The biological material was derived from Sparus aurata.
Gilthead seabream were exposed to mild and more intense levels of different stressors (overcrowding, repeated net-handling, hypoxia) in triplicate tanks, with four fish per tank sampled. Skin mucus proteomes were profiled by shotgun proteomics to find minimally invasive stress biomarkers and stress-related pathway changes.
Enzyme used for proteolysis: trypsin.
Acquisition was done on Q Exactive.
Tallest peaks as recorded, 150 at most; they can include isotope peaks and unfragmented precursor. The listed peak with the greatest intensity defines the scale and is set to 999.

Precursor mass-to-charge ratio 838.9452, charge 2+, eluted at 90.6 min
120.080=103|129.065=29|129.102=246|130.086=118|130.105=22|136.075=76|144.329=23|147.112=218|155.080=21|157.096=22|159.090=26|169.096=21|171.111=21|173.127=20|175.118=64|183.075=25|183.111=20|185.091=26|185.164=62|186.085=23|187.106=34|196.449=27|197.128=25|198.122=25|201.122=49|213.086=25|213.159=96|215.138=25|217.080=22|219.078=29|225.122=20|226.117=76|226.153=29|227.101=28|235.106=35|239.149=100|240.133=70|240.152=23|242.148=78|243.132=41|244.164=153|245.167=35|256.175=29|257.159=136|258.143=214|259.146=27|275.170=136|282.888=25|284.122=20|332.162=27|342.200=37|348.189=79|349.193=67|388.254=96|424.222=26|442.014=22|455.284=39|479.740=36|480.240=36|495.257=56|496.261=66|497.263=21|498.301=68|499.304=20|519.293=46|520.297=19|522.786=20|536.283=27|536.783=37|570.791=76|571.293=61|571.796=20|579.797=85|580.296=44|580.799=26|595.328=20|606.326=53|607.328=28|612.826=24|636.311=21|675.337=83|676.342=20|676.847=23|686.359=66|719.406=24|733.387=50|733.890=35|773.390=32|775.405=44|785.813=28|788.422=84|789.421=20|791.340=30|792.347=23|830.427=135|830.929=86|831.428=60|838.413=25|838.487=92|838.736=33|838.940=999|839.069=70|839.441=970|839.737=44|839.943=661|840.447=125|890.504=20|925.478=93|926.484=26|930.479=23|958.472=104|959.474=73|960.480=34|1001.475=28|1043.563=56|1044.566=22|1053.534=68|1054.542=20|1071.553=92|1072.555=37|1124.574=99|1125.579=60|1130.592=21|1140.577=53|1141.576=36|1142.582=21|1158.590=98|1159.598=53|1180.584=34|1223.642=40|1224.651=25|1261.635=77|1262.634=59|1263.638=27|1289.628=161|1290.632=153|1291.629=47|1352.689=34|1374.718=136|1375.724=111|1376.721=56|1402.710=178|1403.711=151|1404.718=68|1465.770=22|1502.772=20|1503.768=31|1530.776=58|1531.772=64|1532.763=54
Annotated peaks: 129.102 y1-H2O, 130.086 y1-NH3, 130.105 y1-H2O isotope, 147.112 y1, 173.127 int. LS-CO, 183.111 int. LS-H2O, 186.085 int. GQ, 201.122 int. LS, 215.138 int. LE-CO, 219.078 int. MS, 225.122 int. LE-H2O, 239.149 b2-NH3, 240.152 b2-NH3 isotope, 242.148 int. QL, 243.132 int. LE, 256.175 b2, 257.159 y2-H2O, 258.143 y2-NH3, 259.146 y2-NH3 isotope, 275.170 y2, 332.162 int. LSM, 388.254 y3, 479.740 b9 2+, 480.240 b9 2+ isotope, 496.261 y9 2+, 498.301 b4, 499.304 b4 isotope, 519.293 y4, 520.297 y4 isotope, 536.283 b10 2+, 570.791 b11-H2O 2+, 571.293 b11-H2O 2+ isotope, 571.796 b11-H2O 2+ 2nd isotope, 579.797 b11 2+, 580.296 b11 2+ isotope, 580.799 b11 2+ 2nd isotope, 606.326 y5, 607.328 y5 isotope, 636.311 b12-H2O 2+, 686.359 b6, 719.406 y6, 773.390 b7, 838.940 precursor 2+, 839.441 precursor 2+ isotope, 839.943 precursor 2+ 2nd isotope, 840.447 precursor 2+ 3rd isotope, 930.479 a9, 958.472 b9, 959.474 b9 isotope, 960.480 b9 2nd isotope, 1043.563 a10, 1044.566 a10 isotope, 1053.534 b10-H2O, 1054.542 b10-H2O isotope, 1071.553 b10, 1072.555 b10 isotope, 1130.592 a11, 1140.577 b11-H2O, 1141.576 b11-H2O isotope, 1142.582 b11-H2O 2nd isotope, 1158.590 b11, 1159.598 b11 isotope, 1261.635 a12, 1262.634 a12 isotope, 1263.638 a12 2nd isotope, 1289.628 b12, 1290.632 b12 isotope, 1291.629 b12 2nd isotope, 1374.718 a13, 1375.724 a13 isotope, 1376.721 a13 2nd isotope, 1402.710 b13, 1403.711 b13 isotope, 1404.718 b13 2nd isotope, 1502.772 a14, 1503.768 a14 isotope, 1530.776 b14, 1531.772 b14 isotope, 1532.763 b14 2nd isotope
Interpretation: VRLEGMSGQLSMLQK, 0.99
PTMs: none | Theoretical neutral mass: 1675.8749 Da | Matched intensity: 71% | Cleavages seen: 10 of 14 | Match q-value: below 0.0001 | Source protein: Lamin A (LMNA, A0A671W445) | Residues: 290-304 | Taxon: Sparus aurata | Neutral mass: 1675.876 Da